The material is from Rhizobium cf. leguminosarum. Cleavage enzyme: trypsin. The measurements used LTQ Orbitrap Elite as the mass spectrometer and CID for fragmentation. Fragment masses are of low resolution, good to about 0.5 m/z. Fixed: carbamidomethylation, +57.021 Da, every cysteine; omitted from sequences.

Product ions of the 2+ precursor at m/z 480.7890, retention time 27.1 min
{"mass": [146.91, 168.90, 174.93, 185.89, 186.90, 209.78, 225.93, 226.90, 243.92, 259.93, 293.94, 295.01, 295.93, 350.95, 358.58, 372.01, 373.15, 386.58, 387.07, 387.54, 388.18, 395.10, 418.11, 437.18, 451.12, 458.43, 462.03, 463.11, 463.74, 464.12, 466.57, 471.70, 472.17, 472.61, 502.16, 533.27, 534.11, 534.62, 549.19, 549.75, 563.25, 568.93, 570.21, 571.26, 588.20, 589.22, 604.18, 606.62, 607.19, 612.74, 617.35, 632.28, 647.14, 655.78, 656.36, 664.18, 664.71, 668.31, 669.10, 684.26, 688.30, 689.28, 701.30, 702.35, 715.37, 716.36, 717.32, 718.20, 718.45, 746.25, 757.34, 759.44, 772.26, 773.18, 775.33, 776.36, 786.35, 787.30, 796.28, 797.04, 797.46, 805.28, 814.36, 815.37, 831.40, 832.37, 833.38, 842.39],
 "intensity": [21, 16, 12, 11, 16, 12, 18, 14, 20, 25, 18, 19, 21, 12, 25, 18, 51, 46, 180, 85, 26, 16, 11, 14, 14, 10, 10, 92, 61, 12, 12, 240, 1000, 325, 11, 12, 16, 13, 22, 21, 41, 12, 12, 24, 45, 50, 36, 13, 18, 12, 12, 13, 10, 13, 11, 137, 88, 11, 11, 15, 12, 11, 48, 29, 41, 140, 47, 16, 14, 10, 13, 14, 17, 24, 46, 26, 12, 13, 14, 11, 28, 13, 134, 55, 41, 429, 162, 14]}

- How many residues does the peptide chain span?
  Length: 9 residues.

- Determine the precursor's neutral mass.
  The expression (m/z − 1.00728) × 2 evaluates to 959.563 Da.

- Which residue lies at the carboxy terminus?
  Lysine (K).

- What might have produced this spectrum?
  1) KGSVSELLK [almost certain, 99%]

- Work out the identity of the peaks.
  146.91 (y_1), 373.15 (y_3), 472.17 (parent-H2O++), 472.61 (parent-NH3++), 588.20 (b_6), 589.22 (y_5), 701.30 (b_7), 775.33 (y_7), 776.36 (y_7 iso1), 797.46 (b_8-NH3), 814.36 (b_8), 832.37 (y_8), 833.38 (y_8 iso1)

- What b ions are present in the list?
  b6, b7 and b8.

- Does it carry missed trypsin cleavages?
  1 (after K1).

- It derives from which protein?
  Phenylalanine--tRNA ligase alpha subunit (pheS, B5ZXS0, Rhizobium leguminosarum), residues 35 to 43 (not unique: other genes encoding it, 1).